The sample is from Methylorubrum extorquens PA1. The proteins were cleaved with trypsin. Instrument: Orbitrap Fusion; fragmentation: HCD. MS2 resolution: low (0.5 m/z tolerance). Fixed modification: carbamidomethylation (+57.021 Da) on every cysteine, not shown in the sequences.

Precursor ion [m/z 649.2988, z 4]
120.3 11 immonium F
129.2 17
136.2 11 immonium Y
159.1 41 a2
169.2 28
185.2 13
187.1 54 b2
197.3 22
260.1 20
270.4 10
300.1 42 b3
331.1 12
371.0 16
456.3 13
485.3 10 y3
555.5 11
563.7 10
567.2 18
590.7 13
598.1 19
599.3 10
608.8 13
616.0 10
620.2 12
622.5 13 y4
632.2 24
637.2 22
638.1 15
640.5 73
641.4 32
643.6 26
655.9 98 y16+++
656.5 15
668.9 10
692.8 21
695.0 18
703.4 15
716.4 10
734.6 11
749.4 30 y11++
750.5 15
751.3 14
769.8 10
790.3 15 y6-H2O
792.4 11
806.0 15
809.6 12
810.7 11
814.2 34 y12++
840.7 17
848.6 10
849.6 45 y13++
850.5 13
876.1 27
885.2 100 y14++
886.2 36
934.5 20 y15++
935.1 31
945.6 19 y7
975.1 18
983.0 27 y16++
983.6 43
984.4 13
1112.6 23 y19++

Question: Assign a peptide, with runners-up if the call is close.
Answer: DALASGDPVAAENYFQHGEHYFR
Confidence: secure
Alternative assignments: n/a

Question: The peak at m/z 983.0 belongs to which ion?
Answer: m/z: 983.0 | Ion: y16++ | Description: the last 16 residues (PVAAENYFQHGEHYFR), charge 2+

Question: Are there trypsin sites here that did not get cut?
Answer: Missed cleavages: none.

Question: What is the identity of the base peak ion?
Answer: m/z 885.2 = y14++; the last 14 residues (AAENYFQHGEHYFR), charge 2+.

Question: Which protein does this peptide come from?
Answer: DUF4167 domain-containing protein (TK0001_5238, A0A2N9AWV8), residues 51 to 73 (not unique: other genes encoding it, 2).